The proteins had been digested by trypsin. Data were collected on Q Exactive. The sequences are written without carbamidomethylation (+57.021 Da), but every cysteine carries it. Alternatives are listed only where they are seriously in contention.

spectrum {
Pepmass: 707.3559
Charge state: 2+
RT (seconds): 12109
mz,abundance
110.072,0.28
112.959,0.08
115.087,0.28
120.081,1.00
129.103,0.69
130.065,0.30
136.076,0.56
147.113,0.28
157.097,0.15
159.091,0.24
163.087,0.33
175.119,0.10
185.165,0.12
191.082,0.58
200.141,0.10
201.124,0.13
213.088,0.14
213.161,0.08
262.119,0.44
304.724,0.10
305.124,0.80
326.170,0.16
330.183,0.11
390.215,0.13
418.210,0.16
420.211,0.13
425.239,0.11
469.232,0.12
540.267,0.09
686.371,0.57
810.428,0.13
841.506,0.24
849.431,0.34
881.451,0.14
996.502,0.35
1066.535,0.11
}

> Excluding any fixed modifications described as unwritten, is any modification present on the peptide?
Yes. Modification list: carbamylation on the N-terminus.

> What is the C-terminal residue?
K, lysine.

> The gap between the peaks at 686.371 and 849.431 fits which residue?
The spacing of 163.060 matches tyrosine (Y), whose residue mass is 163.063.

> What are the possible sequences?
[+43.0058]-FNIFYPDLVDK (high, 90%)

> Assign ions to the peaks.
147.11 y1+, 686.37 y6+, 849.43 y7+, 996.50 y8+, 191.08 b1+, 305.12 b2+, 418.21 b3+, 129.10 y1-H2O+, 163.09 a1+, 390.22 a3+, 185.17 int(LV-CO), 213.09 int(PD), 213.16 int(LV), 326.17 int(PDL), 425.24 int(PDLV), 540.27 int(PDLVD), 120.08 imm F, 136.08 imm Y